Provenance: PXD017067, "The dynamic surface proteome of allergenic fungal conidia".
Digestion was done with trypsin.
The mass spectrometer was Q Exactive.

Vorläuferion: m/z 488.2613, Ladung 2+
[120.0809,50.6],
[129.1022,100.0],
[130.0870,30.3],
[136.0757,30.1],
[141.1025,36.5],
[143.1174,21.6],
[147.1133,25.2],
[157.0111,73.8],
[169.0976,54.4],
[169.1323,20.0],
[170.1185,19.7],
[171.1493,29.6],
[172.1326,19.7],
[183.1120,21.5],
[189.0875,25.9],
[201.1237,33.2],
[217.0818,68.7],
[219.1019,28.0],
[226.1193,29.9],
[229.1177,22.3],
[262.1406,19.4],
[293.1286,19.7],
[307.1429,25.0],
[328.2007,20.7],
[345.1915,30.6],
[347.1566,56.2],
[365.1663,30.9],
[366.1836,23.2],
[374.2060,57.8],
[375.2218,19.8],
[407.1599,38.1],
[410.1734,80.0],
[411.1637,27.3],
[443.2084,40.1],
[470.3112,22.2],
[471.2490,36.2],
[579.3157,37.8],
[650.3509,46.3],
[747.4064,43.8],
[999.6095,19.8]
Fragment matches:
147.1133  y1 +K
262.1406  y2 +D
375.2218  y3 +L
579.3157  y5 +GF
650.3509  y6 +A
747.4064  y7 +P
374.2060  y7 2+
229.1177  b2 +ID
129.1022  y1-H2O
130.0870  y1-NH3
201.1237  a2
226.1193  internal-PAG
120.0809  immonium F
Peptide call: IDPAGFLDK
Reliability: confident
PTMs: none; Elemental formula: C45H70N10O14; Error: +0.8 ppm; Backbone bonds with an ion: 6 of 8; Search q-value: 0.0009; Source protein: Endo-arabinase, putative (AFUA_2G14750, Q4X046); Location: 155-163; Observed mass: 974.508 Da; Peptide ends: one end was not made by the enzyme